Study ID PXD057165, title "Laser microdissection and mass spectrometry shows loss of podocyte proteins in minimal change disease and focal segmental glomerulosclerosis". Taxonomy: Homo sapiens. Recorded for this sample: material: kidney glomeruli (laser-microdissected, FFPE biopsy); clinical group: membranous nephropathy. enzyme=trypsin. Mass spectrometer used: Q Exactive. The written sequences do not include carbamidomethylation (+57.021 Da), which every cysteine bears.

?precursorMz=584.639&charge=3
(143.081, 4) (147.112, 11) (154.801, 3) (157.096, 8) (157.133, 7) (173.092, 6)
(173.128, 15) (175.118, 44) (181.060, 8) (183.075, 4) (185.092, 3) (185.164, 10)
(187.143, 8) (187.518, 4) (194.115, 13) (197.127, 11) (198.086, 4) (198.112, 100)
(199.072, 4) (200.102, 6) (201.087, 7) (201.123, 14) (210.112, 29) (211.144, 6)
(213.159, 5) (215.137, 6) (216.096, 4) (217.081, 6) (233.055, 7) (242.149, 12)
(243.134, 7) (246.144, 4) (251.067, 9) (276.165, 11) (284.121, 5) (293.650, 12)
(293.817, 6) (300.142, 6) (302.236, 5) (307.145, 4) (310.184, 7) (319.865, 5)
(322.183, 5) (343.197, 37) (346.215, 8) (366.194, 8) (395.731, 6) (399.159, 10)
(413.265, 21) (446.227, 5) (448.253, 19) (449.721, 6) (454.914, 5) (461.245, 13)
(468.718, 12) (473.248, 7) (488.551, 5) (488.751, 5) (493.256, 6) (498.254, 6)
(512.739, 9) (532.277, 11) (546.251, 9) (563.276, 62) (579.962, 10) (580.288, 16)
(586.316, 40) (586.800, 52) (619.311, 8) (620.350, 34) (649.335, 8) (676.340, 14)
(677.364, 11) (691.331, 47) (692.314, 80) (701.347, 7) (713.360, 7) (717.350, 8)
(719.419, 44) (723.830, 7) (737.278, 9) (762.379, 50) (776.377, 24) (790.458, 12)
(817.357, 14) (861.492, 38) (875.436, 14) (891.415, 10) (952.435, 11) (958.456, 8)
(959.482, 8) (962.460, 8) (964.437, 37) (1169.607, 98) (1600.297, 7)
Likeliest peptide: IAHAK(+27.99)AVAAEAQDTATR - fairly confident, 90%
Monoisotopic mass: 1750.8962 Da; Explained intensity: 35%; Backbone bonds with an ion: 11 of 16; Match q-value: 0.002; From protein: Laminin subunit alpha-5 (LAMA5, O15230); Species: Homo sapiens
Fragment assignments:
mz,ion
175.118,y1 +R
276.165,y2 +T
448.253,y4 +TA
563.276,y5 +D
691.331,y6 +Q
762.379,y7 +A
891.415,y8 +E
962.460,y9 +A
322.183,b3 +IAH
620.350,b6 +AK(+27.99)A
719.419,b7 +V
790.458,b8 +A
395.731,b8^2+
861.492,b9 +A
546.251,y5-17
586.316,b12-18^2+
586.800,b12-17^2+
157.133,a2
242.149,int. AVA